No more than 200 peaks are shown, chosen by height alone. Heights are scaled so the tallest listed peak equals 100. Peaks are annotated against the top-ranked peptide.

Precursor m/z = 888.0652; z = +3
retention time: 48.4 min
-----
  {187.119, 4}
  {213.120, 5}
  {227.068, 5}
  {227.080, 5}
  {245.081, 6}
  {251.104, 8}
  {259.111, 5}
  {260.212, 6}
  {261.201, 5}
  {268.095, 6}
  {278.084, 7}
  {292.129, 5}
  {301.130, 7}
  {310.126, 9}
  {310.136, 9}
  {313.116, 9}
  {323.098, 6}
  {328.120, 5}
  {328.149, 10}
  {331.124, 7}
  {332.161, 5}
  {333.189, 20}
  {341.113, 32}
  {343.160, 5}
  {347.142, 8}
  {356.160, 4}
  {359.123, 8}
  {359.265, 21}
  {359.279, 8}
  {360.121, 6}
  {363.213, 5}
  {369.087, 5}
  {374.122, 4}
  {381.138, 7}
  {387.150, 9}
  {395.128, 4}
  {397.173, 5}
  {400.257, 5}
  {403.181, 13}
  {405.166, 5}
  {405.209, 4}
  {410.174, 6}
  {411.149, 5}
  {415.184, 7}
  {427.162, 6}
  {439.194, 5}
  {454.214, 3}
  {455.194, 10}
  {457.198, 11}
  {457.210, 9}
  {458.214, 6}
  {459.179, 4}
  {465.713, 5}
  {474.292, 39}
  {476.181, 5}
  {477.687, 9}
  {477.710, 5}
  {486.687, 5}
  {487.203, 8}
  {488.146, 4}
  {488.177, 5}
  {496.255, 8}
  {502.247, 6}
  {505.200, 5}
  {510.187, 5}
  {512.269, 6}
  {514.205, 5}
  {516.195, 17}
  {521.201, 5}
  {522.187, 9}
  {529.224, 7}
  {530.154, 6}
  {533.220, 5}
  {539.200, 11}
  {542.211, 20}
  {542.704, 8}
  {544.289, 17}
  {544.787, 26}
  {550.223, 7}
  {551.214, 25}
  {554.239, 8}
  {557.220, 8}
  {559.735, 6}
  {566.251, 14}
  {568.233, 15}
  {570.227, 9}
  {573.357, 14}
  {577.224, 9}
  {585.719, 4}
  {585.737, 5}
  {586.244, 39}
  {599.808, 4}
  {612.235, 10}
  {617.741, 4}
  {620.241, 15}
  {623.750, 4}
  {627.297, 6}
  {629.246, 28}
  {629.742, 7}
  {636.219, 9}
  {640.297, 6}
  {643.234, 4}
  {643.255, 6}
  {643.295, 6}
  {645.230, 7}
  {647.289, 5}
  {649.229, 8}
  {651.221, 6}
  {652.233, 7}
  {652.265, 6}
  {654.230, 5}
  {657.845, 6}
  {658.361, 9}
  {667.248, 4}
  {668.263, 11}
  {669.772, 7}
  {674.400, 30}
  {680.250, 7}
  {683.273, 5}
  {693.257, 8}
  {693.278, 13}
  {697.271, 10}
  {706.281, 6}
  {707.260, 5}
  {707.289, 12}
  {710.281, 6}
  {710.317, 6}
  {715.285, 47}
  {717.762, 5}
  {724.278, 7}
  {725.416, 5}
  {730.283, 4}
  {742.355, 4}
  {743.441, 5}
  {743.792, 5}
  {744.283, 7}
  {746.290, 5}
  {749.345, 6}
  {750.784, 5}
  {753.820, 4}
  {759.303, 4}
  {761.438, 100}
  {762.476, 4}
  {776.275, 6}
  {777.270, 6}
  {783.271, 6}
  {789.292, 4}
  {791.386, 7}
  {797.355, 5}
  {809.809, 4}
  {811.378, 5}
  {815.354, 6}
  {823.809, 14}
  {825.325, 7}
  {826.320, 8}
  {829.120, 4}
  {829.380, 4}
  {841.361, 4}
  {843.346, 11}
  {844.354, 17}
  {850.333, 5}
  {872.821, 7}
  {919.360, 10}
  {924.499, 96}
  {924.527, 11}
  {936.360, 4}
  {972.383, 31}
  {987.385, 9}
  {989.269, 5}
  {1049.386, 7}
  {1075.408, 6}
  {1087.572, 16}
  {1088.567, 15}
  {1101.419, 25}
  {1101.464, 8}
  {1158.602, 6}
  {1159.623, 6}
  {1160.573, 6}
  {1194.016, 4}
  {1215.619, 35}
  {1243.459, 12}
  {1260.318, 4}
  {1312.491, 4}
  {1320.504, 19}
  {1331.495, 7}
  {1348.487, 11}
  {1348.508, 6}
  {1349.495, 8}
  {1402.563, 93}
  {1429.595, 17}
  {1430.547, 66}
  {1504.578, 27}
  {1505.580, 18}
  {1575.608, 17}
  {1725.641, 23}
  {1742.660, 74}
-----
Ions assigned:
359.265  y3
474.292  y4
573.357  y5
674.400  y6
761.438  y7
924.499  y8
1087.572  y9
544.289  y9²⁺
1158.602  y10
1215.619  y11
657.845  y12²⁺
356.160  b4
457.198  b5
586.244  b6
715.285  b7
843.346  b8
972.383  b9
1101.419  b10
1348.487  b12
1504.578  b14
1575.608  b15
599.808  y11-NH3²⁺
1194.016  y21-NH3²⁺
439.194  b5-H2O
568.233  b6-H2O
697.271  b7-H2O
825.325  b8-H2O
826.320  b8-NH3
1243.459  b11-H2O
1430.547  b13-NH3
815.354  a8
292.129  GAY internal
310.136  PTE-H2O internal
328.149  PTE internal
343.160  SGPT internal
387.150  EEQ internal
403.181  STVD internal
455.194  GAYY internal
476.181  EC(+57.02)SV internal
516.195  EEQE internal
1088.567  y9 M+1
1349.495  b12 M+1
1505.580  b14 M+1
Peptide matches:
#1 NSGPTEEQEEC(+57.02)SVGAYYSTVDVIK [secure, 99%]
Modifications: carbamidomethylation on C11
Precursor error: -0.5 ppm
Backbone bonds with an ion: 17 of 23
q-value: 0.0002
Order not shown by the fragments: N1-P4, C11-S12, V22-K24

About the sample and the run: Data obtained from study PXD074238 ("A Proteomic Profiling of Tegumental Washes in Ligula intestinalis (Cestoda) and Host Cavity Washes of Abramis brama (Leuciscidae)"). Sample conditions: extract: PBS wash with protease inhibitors. Protein digestion was performed with trypsin. Spectra from timsTOF Pro.